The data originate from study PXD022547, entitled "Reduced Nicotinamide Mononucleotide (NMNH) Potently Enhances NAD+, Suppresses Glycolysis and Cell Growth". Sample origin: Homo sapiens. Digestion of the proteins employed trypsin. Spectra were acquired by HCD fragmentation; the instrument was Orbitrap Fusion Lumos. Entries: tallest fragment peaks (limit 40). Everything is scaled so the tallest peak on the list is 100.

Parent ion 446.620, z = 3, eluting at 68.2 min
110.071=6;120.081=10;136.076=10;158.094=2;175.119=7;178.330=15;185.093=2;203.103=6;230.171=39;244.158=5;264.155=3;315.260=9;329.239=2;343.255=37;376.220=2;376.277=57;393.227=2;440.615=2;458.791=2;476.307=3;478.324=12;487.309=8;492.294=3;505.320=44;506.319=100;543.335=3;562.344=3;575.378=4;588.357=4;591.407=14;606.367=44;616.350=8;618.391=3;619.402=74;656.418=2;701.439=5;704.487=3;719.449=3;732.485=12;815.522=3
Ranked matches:
- [TMT6plex]-LYLLTEK[TMT6plex] | 99%
Mods: a TMT 6/10/11-plex tag on the N-terminus and a TMT 6/10/11-plex tag on K7 | Formula: C58[13C]8H110N10[15N]2O16 | Share of listed intensity explained: 84% | Bond coverage: 6 of 6 | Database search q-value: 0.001 | Protein match: Thiopurine S-methyltransferase (TPMT, P51580) | Position in protein: 239-245 | Protein's organism: Homo sapiens | Neutral mass: 1336.838 Da | Order not shown by the fragments: none
Ions assigned:
- b2, 506.32
- b3, 619.40
- y1, 376.28
- y3, 606.37
- y2, 505.32
- whole tag, 230.17
- b1, 343.26
- a3, 591.41
- b4, 732.49
- a2, 478.32
- imm Y, 136.08
- a1, 315.26
- y2-18, 487.31
- y2-18(2+), 244.16
- y4-18, 701.44
- y3-18, 588.36
- b5-18, 815.52
- y4, 719.45
- prec-18(3+), 440.62